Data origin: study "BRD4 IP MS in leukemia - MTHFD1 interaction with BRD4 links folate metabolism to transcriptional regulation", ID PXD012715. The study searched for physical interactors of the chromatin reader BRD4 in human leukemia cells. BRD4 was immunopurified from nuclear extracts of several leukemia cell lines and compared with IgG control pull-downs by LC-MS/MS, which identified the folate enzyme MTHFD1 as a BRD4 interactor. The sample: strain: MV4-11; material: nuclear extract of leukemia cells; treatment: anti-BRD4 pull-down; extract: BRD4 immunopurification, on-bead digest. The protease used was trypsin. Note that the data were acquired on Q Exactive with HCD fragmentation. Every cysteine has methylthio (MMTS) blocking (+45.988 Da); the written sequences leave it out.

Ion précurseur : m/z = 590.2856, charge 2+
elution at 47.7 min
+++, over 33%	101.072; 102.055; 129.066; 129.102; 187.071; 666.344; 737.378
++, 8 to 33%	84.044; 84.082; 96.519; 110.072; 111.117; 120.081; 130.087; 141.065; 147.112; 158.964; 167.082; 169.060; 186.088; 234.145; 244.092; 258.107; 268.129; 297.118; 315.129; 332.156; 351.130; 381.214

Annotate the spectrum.
Imm-E-H2O: 84.044
Imm-K-NH3: 84.082
a2: 101.072
Imm-E: 102.055
Imm-F: 120.081
b2: 129.066
y1-H2O: 129.102
y1-NH3: 130.087
y1: 147.112
int GE-H2O: 169.060
int GQ: 186.088
int GE: 187.071
y2: 234.145
int GEG: 244.092
b3: 258.107
b4-H2O: 297.118
b4: 315.129
y3: 381.214
y6: 666.344
y7: 737.378

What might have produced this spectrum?
AGEGQAPSTFSK (0.99)

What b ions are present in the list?
b2, b3 and b4.

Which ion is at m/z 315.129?
The signal at m/z 315.129 is annotated b4: the first 4 residues (AGEG), charge 1+.

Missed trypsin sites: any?
Zero missed sites.

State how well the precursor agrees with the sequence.
The m/z should be 590.2857 in theory, so the error is -0.1 ppm.